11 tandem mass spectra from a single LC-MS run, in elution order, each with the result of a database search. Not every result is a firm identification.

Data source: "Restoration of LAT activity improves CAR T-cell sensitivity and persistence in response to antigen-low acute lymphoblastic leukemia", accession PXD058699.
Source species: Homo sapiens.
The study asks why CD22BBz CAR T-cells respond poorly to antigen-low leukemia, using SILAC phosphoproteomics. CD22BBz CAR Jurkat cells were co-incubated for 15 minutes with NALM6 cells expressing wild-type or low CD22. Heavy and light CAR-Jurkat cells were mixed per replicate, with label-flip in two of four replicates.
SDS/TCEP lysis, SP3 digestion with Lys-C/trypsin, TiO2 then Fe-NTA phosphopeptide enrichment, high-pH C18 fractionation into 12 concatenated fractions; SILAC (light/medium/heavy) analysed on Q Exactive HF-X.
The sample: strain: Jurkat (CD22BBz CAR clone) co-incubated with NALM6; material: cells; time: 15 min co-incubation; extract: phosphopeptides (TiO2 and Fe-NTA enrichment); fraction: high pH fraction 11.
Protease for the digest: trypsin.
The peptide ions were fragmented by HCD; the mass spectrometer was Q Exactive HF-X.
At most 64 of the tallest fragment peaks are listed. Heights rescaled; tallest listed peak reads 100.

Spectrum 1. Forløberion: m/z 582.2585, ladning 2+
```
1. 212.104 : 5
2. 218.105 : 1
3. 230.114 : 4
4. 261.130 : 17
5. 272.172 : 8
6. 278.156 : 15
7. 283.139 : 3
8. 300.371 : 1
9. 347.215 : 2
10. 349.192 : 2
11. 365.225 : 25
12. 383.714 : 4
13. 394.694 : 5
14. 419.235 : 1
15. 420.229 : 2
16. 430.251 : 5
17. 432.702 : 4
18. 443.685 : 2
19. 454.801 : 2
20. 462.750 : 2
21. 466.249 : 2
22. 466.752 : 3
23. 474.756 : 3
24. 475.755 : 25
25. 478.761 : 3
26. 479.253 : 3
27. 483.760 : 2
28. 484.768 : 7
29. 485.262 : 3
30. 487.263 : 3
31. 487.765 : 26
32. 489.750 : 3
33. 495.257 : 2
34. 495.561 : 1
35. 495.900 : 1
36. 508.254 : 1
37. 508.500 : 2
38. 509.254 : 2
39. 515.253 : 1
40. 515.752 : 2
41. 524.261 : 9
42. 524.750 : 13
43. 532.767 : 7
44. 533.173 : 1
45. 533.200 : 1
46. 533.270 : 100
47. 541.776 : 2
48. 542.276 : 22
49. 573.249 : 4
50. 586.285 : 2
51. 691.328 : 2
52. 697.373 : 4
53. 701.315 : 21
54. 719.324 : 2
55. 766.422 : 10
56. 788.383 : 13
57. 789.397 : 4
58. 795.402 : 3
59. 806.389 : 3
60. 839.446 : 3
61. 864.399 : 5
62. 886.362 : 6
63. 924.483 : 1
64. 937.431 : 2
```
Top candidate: DR(+6)PPC(cam)S(ph)PSR(+6) (probable) / DR(+6)PPC(cam)SPS(ph)R(+6) (unlikely)
The site of the modification is ambiguous.
Formula: C30[13C]12H71N16O18PS
Protein: Polypyrimidine tract-binding protein 3 (PTBP3, O95758)
Interpreted peaks (top candidate): 365.23 is y3, 886.36 is y7, 443.69 is y7^2, 524.75 is y8^2, 278.16 is b2, 691.33 is y6-98, 788.38 is y7-98, 394.69 is y7-98^2, 475.76 is y8-98^2, 261.13 is b2-17, 701.32 is b6-98, 347.22 is a3, 533.27 is parent-98^2, 573.25 is parent-18^2

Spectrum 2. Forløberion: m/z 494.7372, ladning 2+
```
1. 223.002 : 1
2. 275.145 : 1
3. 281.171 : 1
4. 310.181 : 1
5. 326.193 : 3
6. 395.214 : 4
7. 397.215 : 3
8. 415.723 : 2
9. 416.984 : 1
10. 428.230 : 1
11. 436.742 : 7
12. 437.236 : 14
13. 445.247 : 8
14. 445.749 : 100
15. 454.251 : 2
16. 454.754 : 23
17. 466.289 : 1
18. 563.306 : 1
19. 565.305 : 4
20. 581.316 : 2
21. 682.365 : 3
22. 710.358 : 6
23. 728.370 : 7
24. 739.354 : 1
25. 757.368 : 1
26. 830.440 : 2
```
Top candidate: R(+6)YS(ph)VSER(+6) (probable)
Formula: C25[13C]12H62N13O16P
Interpreted peaks: 310.18 is y2, 397.22 is y3, 326.19 is b2, 565.31 is y5-98, 728.37 is y6-98, 395.21 is b3-98, 581.32 is b5-98, 710.36 is b6-98, 445.75 is parent-98^2

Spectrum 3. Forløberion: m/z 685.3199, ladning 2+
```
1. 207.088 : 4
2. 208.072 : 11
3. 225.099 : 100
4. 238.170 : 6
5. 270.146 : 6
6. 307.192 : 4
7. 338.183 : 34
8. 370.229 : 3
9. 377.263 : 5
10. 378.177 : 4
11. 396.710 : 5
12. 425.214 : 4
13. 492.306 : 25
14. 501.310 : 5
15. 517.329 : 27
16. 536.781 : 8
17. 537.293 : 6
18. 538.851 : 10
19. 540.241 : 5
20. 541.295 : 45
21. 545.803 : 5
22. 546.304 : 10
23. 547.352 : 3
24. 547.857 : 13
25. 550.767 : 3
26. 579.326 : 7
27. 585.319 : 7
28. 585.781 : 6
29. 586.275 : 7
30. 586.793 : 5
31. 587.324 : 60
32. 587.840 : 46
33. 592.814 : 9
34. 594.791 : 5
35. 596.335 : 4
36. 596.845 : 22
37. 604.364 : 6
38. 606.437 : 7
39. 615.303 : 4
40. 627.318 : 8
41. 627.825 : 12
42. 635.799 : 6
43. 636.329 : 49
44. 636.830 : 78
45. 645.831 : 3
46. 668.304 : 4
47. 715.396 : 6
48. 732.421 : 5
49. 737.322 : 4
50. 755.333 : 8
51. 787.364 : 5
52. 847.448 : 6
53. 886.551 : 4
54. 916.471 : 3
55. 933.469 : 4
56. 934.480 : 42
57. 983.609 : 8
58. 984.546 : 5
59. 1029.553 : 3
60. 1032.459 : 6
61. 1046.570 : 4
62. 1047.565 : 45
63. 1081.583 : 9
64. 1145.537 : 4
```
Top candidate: SHISDQSPLS(ph)SK(+4) (probable) / SHISDQSPLSS(ph)K(+4) (unlikely)
The site of the modification is ambiguous.
Formula: C53H85[2H]4N16O24P
Protein: Lamina-associated polypeptide 2, isoform alpha (TMPO, P42166)
Interpreted peaks (top candidate): 238.17 is y2, 615.30 is y5, 1032.46 is y9, 1145.54 is y10, 225.10 is b2, 338.18 is b3, 425.21 is b4, 540.24 is b5, 668.30 is b6, 755.33 is b7, 378.18 is b7^2, 307.19 is y3-98, 517.33 is y5-98, 604.36 is y6-98, 732.42 is y7-98, 847.45 is y8-98, 934.48 is y9-98, 1047.57 is y10-98, 592.81 is y11-98^2, 207.09 is b2-18, 737.32 is b7-18, 636.33 is parent-98^2

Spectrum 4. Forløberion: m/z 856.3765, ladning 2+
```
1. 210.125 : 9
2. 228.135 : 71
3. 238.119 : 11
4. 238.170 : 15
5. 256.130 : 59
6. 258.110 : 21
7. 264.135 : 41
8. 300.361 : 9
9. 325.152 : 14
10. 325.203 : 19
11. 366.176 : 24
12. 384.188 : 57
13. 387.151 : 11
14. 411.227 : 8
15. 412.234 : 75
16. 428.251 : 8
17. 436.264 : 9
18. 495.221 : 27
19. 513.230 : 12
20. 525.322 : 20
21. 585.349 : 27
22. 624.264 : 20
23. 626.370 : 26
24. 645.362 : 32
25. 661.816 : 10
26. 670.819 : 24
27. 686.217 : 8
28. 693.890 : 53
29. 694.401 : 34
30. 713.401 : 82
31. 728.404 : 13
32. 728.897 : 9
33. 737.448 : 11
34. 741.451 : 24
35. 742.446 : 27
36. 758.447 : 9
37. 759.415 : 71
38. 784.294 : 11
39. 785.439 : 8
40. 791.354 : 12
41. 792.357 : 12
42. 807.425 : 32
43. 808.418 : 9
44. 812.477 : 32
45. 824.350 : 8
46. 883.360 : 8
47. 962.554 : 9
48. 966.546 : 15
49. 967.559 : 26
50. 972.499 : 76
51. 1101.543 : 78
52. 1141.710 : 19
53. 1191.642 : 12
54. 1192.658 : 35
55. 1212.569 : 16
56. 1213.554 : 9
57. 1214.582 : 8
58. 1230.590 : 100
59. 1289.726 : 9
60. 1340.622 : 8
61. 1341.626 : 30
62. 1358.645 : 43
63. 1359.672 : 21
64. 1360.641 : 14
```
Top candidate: S(ph)SVQEEC(cam)VSTISSSK(+4) (likely) / SS(ph)VQEEC(cam)VSTISSSK(+4) (unlikely)
The site of the modification is ambiguous.
Protein: tRNA methyltransferase 10 homolog C (TRMT10C, Q7L0Y3)
Interpreted peaks (top candidate): 238.17 is y2, 325.20 is y3, 412.23 is y4, 525.32 is y5, 626.37 is y6, 713.40 is y7, 812.48 is y8, 972.50 is y9, 1101.54 is y10, 1230.59 is y11, 1358.65 is y12, 1212.57 is y11-18, 1213.55 is y11-17, 1340.62 is y12-18, 1341.63 is y12-17, 670.82 is y12-18^2, 256.13 is b3-98, 384.19 is b4-98, 513.23 is b5-98, 228.14 is int. VQ, 258.11 is int. QE, 387.15 is int. QEE

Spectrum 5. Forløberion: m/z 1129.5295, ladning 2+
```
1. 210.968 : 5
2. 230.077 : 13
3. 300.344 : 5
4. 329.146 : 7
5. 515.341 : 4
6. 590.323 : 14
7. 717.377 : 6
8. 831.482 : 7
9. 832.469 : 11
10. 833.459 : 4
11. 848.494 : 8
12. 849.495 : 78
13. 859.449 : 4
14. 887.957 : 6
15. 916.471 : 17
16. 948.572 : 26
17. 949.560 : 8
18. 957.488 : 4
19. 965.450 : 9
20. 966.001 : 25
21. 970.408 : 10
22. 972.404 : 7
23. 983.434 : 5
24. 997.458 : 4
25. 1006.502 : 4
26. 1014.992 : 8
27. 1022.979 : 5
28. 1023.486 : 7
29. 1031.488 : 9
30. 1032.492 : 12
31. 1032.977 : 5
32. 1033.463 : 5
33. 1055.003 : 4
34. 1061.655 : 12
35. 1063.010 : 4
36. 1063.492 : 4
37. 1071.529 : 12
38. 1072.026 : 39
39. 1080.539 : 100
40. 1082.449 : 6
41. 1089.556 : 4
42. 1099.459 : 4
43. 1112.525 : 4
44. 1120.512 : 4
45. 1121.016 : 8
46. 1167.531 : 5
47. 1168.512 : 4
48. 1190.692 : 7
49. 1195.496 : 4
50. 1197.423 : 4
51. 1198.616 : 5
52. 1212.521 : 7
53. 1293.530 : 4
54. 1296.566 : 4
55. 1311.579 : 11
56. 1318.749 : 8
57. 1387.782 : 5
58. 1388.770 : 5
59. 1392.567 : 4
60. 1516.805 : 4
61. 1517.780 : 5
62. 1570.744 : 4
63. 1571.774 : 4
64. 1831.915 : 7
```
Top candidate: NDVGGGGSES(ph)QELVPR(+6)PGGNNK(+4) (likely) / NDVGGGGS(ph)ESQELVPR(+6)PGGNNK(+4) (unlikely)
The site of the modification is ambiguous.
Protein: Smad nuclear-interacting protein 1 (SNIP1, Q8TAD8)
Interpreted peaks (top candidate): 590.32 is y6, 849.50 is y8, 948.57 is y9, 1061.66 is y10, 1190.69 is y11, 1318.75 is y12, 965.45 is y19^2, 1014.99 is y20^2, 230.08 is b2, 329.15 is b3, 1197.42 is b12, 997.46 is b20^2, 832.47 is y8-17, 1387.78 is y13-98, 1516.81 is y14-98, 859.45 is y17-98^2, 887.96 is y18-98^2, 1831.92 is y19-98, 916.47 is y19-98^2, 966.00 is y20-98^2, 1063.49 is y21-18^2, 1212.52 is b13-98, 1311.58 is b14-98, 1570.74 is b16-98, 1080.54 is parent-98^2, 1120.51 is parent-18^2, 1121.02 is parent-17^2

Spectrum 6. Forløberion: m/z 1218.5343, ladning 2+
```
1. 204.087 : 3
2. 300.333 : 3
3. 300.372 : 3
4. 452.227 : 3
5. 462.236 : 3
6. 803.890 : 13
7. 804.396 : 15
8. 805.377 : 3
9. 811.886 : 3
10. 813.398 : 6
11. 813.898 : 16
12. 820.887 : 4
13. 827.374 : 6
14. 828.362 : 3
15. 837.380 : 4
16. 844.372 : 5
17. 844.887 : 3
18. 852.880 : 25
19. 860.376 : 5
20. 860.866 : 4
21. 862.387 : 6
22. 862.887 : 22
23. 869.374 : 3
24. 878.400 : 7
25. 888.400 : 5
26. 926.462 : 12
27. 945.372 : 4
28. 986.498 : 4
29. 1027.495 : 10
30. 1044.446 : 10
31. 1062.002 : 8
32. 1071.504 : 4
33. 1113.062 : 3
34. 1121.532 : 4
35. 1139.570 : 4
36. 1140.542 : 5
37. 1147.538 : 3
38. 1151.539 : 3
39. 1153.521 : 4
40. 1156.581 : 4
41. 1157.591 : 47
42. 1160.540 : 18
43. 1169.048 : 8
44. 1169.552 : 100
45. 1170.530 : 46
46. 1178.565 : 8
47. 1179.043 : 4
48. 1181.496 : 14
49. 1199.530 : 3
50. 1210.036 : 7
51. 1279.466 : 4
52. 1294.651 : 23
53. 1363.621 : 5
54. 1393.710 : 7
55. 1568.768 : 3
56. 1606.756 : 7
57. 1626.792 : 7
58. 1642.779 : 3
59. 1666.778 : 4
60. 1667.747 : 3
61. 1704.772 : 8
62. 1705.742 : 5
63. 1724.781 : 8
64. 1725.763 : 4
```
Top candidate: S(ph)QSSDYTGHVHPGTYTNTLER(+6) (possible) / SQS(ph)SDYTGHVHPGTYTNTLER(+6) (unlikely) / SQSS(ph)DYTGHVHPGTYTNTLER(+6) (unlikely)
The site of the modification is ambiguous.
Protein: SMC5-SMC6 complex localization factor protein 2 (SLF2, Q8IX21)
Interpreted peaks (top candidate): 1157.59 is y10, 1294.65 is y11, 1393.71 is y12, 926.46 is y16^2, 1027.50 is y18^2, 1279.47 is b11, 986.50 is y8-17, 1139.57 is y10-18, 1140.54 is y10-17, 1062.00 is y19-18^2, 945.37 is b9-98, 1044.45 is b10-98, 1181.50 is b11-98, 1169.55 is parent-98^2, 1210.04 is parent-17^2

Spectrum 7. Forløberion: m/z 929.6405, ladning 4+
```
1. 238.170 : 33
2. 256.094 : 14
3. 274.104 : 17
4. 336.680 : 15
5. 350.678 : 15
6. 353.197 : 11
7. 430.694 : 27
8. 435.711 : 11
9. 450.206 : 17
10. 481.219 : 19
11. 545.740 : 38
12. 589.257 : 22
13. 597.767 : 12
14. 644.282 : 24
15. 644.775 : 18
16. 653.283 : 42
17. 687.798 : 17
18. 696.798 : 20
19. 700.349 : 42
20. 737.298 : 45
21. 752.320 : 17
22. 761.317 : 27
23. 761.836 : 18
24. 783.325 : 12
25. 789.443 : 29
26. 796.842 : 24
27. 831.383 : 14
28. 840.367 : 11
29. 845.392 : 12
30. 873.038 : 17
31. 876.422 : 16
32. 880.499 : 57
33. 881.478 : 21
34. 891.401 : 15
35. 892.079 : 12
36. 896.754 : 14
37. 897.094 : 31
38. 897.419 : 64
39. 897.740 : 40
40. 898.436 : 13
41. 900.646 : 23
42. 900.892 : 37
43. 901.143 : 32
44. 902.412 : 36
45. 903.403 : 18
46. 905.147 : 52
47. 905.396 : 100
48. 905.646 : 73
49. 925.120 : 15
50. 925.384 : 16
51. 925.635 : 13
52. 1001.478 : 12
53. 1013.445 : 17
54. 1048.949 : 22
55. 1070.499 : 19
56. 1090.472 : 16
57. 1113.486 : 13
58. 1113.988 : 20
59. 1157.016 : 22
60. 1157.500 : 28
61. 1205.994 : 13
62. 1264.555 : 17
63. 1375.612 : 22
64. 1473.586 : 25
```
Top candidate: GDR(+6)DLHC(cam)TESQSEASTEEGHDSLS(ph)VGSFEEDSK(+4) (likely) / GDR(+6)DLHC(cam)TESQSEASTEEGHDS(ph)LSVGSFEEDSK(+4) (unlikely)
The site of the modification is ambiguous.
Protein: E3 ubiquitin-protein ligase HECTD1 (HECTD1, Q9ULT8)
Interpreted peaks (top candidate): 238.17 is y2, 353.20 is y3, 845.39 is y7, 902.41 is y8, 1001.48 is y9, 1205.99 is y22^2, 450.21 is b4, 700.35 is b6, 350.68 is b6^2, 430.69 is b7^2, 481.22 is b8^2, 1090.47 is b9, 545.74 is b9^2, 589.26 is b10^2, 653.28 is b11^2, 696.80 is b12^2, 761.32 is b13^2, 796.84 is b14^2, 840.37 is b15^2, 783.33 is b21^3, 1070.50 is y10-98, 1013.45 is y19-98^2, 1113.49 is y21-98^2, 1157.02 is y22-98^2, 1264.56 is y24-98^2, 644.28 is b11-18^2, 644.78 is b11-17^2, 687.80 is b12-18^2, 752.32 is b13-18^2, 905.15 is parent-98^4, 925.38 is parent-17^4, 905.40 is parent-98^4+i, 905.65 is parent-98^4+2i, 925.64 is parent-17^4+i, 1113.99 is y21-98^2+i

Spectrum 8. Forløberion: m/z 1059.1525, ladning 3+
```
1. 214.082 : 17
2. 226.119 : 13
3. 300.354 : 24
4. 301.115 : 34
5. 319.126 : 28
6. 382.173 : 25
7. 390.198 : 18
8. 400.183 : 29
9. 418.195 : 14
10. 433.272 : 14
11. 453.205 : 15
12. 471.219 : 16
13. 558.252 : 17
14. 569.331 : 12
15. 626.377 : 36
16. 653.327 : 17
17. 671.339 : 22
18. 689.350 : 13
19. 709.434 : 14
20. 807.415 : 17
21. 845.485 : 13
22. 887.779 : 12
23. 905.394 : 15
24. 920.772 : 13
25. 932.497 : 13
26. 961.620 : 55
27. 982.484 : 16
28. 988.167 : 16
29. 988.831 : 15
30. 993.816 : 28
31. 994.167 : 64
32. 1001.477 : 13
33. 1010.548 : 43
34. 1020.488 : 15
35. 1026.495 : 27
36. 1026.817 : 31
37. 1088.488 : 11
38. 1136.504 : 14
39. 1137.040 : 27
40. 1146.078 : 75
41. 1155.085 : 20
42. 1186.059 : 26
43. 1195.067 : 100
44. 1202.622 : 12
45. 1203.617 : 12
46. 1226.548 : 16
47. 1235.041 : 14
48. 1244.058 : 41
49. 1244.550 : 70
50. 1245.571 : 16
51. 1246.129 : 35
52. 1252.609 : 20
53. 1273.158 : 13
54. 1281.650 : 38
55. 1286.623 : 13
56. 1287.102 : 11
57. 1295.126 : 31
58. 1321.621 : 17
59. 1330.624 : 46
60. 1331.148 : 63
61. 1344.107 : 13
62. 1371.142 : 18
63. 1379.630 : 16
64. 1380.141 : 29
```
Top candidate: none found

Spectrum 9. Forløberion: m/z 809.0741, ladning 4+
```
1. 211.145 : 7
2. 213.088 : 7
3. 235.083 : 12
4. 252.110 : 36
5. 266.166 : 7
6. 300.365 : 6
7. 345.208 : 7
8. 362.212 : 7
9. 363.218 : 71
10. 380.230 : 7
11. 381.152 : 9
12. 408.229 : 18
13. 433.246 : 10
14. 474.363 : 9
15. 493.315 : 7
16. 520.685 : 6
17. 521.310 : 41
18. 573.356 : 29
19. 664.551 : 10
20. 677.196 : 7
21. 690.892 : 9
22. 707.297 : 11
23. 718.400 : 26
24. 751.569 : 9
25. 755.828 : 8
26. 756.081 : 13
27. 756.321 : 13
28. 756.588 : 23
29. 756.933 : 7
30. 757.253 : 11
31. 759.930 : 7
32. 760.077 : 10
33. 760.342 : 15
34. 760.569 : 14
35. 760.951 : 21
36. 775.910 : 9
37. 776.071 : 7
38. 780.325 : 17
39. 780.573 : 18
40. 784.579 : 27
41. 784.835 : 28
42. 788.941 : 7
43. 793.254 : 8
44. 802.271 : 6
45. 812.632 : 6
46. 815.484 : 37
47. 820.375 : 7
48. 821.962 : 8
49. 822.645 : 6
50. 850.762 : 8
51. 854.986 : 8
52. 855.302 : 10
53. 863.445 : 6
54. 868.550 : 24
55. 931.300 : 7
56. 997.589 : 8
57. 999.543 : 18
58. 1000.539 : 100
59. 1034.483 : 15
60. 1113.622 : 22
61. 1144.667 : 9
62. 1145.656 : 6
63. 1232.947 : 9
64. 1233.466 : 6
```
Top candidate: NHET(ph)DGGS(ph)AHGDDDDDGPHFEPVVPLPDK(+4) (probable)
Formula: C129H183[2H]4N37O57P2
Protein: E3 SUMO-protein ligase RanBP2 (RANBP2, P49792)
Interpreted peaks: 266.17 is y2, 363.22 is y3, 573.36 is y5, 868.55 is y8, 997.59 is y9, 1144.67 is y10, 718.40 is y13^2, 775.91 is y14^2, 1034.48 is y19^2, 252.11 is b2, 381.15 is b3, 677.20 is b5, 345.21 is y3-18, 235.08 is b2-17, 931.30 is b9-98, 793.25 is b15-98^2, 850.76 is b16-98^2, 784.58 is parent-98^4, 784.84 is parent-98^4+i

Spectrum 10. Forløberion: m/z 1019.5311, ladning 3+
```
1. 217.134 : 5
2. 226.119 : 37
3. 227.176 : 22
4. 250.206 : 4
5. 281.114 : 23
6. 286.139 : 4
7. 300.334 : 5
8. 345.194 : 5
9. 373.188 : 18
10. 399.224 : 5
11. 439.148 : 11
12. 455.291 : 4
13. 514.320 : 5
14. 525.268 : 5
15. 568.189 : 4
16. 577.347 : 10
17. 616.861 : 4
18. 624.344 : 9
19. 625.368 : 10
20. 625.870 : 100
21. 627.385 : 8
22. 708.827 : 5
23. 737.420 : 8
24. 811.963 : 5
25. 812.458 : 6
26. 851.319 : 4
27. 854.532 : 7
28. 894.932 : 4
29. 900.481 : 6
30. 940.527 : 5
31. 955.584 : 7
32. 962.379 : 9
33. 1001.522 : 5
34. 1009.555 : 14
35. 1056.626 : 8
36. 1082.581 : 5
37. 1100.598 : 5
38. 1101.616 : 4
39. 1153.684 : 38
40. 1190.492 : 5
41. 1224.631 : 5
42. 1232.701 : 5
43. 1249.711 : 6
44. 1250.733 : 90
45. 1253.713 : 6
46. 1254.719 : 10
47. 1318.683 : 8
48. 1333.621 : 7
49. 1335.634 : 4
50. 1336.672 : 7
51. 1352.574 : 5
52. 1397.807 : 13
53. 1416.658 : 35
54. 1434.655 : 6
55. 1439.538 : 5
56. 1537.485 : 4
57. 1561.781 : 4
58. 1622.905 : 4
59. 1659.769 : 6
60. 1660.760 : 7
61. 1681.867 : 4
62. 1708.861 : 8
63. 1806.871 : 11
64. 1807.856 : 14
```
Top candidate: LLLDGPPPHS(ph)PETPQFPPTTGAVLYTVK(+4) (confident)
Formula: C139H211[2H]4N32O43P
Protein: GON-4-like protein (GON4L, Q3T8J9)
Interpreted peaks: 250.21 is y2, 514.32 is y4, 854.53 is y8, 955.58 is y9, 1056.63 is y10, 1153.68 is y11, 577.35 is y11^2, 1250.73 is y12, 625.87 is y12^2, 1397.81 is y13, 1622.91 is y15, 811.96 is y15^2, 1224.63 is y22^2, 227.18 is b2, 455.29 is b4, 940.53 is b9, 1333.62 is b12, 1434.66 is b13, 1659.77 is b15, 1806.87 is b16, 1232.70 is y12-18, 616.86 is y12-18^2, 1009.56 is b10-98, 1336.67 is b13-98, 1416.66 is b13-18, 708.83 is b13-18^2, 1561.78 is b15-98, 1708.86 is b16-98, 894.93 is b16-18^2, 226.12 is int. PQ, 286.14 is int. LDG, 373.19 is int. PQF, 399.22 is int. LLDG, 525.27 is int. PPTTGA, 812.46 is y15^2+i, 1660.76 is b15+i

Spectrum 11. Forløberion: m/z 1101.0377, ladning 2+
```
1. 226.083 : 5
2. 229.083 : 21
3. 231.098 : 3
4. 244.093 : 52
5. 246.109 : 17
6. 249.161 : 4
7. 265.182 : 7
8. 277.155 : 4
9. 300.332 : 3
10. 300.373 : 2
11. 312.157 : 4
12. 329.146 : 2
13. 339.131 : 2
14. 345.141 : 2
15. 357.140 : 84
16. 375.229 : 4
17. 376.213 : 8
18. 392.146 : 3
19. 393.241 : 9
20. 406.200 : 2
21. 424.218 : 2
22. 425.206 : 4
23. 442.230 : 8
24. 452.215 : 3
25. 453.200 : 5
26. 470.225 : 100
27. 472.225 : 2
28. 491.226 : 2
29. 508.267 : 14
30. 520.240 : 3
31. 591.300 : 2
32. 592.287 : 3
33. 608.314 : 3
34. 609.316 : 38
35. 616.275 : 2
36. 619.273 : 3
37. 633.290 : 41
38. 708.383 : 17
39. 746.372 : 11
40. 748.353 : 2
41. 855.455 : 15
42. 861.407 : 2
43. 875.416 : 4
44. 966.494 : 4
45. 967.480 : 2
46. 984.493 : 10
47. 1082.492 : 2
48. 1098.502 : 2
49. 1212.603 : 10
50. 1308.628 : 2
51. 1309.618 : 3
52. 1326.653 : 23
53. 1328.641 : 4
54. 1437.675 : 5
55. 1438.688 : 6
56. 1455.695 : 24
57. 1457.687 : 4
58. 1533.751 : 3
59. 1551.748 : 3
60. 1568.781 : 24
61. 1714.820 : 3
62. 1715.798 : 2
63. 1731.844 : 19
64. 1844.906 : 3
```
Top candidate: unknown